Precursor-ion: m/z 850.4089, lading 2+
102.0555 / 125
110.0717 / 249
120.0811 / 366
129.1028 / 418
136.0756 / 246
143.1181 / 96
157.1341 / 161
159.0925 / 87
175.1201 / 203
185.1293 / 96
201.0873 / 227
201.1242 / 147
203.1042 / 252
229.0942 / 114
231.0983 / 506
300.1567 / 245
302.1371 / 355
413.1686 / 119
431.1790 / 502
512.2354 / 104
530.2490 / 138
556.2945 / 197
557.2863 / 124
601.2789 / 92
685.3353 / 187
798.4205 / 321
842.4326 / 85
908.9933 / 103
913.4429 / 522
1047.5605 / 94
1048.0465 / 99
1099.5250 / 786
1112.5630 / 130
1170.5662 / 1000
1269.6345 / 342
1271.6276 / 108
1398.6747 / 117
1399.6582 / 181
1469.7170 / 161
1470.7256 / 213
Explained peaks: 102.0555 imm E, 120.0811 imm F, 159.0925 imm W, 175.1201 y1, 201.0873 internal EA, 203.1042 a2, 231.0983 b2, 300.1567 internal AEV, 302.1371 b3, 413.1686 b4-H2O, 431.1790 b4, 512.2354 b5-H2O, 530.2490 b5, 556.2945 y4, 685.3353 y5, 798.4205 y6, 913.4429 y7, 1099.5250 y8, 1170.5662 y9, 1269.6345 y10, 1398.6747 y11, 1469.7170 y12, 1470.7256 y12 isotope
Sequence: TEAEVAWDIESFFR [0.99]
Mods: none
Elemental formula: C78H110N18O25
Theoretical neutral mass: 1698.7890 Da
Mass error: +8.4 ppm
Bond coverage: 10 of 13
Organism: Nitratidesulfovibrio vulgaris
Neutral mass: 1698.803 Da
Order not shown by the fragments: T1-E2, S11-F13

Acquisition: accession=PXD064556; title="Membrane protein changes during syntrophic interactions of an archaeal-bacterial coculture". The study's record names Nitratidesulfovibrio vulgaris str. Hildenborough and Methanococcus maripaludis S2. Sample details: material: whole cells; medium: CCMA medium, anaerobic, 37 °C; time: stationary phase. Cleavage enzyme: trypsin. MS/MS on Orbitrap Exploris 480, fragmentation by HCD.